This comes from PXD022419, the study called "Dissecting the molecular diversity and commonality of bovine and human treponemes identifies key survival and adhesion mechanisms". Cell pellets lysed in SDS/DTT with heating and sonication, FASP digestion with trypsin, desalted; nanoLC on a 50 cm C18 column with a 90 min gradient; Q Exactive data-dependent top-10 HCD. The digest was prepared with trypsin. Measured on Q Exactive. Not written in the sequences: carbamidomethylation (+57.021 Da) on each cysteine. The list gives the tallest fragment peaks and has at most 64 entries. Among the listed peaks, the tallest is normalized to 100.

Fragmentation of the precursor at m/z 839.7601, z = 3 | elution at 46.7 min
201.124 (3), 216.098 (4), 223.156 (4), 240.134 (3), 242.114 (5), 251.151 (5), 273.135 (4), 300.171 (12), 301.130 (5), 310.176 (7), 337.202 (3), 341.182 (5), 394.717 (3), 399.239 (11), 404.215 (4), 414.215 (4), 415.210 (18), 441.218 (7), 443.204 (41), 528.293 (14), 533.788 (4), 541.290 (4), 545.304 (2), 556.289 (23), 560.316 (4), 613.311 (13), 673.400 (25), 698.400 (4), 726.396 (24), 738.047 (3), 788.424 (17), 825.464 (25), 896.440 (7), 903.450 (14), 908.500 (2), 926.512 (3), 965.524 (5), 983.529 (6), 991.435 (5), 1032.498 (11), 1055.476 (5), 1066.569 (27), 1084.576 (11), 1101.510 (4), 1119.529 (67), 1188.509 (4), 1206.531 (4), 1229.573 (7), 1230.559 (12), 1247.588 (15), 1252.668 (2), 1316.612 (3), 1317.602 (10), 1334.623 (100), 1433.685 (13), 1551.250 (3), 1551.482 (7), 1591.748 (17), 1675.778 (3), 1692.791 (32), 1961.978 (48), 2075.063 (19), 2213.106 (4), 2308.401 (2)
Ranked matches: {"AAYHIGIVTGTVSQSEDDLRGAEK": "99%"}
Modifications: none | Chemical formula: C107H173N31O39 | Cleavages seen: 18 of 23 | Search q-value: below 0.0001 | Protein match: DUF3798 domain-containing protein (FUT82_04205, A0A0B7GZD5) | Position in protein: 39-62 | Stretches of unproven order: A1-Y3, G21-K24
Labelled peaks:
201.124 3 internal VT
216.098 4 internal SQ
223.156 4 internal HI-CO
240.134 3 ?
242.114 5 ?
251.151 5 internal HI
273.135 4 internal YH-CO
300.171 12 ?
301.130 5 internal YH
310.176 7 ?
337.202 3 y6^2
341.182 5 ?
394.717 3 y7^2
399.239 11 ?
404.215 4 y4
414.215 4 internal YHI
415.210 18 a4
441.218 7 ?
443.204 41 b4
528.293 14 a5
533.788 4 b11-H2O^2
541.290 4 ?
545.304 2 ?
556.289 23 b5
560.316 4 y5
613.311 13 b6
673.400 25 y6
698.400 4 a7
726.396 24 b7
738.047 3 y21^3
788.424 17 y7
825.464 25 b8
896.440 7 y17^2
903.450 14 y8
908.500 2 b9-H2O
926.512 3 b9
965.524 5 b10-H2O
983.529 6 b10
991.435 5 ?
1032.498 11 y9
1055.476 5 ?
1066.569 27 b11-H2O
1084.576 11 b11
1101.510 4 y10-H2O
1119.529 67 y10
1188.509 4 ?
1206.531 4 ?
1229.573 7 y11-H2O
1230.559 12 y11-NH3
1247.588 15 y11
1252.668 2 b13-H2O
1316.612 3 y12-H2O
1317.602 10 y12-NH3
1334.623 100 y12
1433.685 13 y13
1551.250 3 ?
1551.482 7 ?
1591.748 17 y15
1675.778 3 y16-NH3
1692.791 32 y16
1961.978 48 y19
2075.063 19 y20
2213.106 4 ?
2308.401 2 ?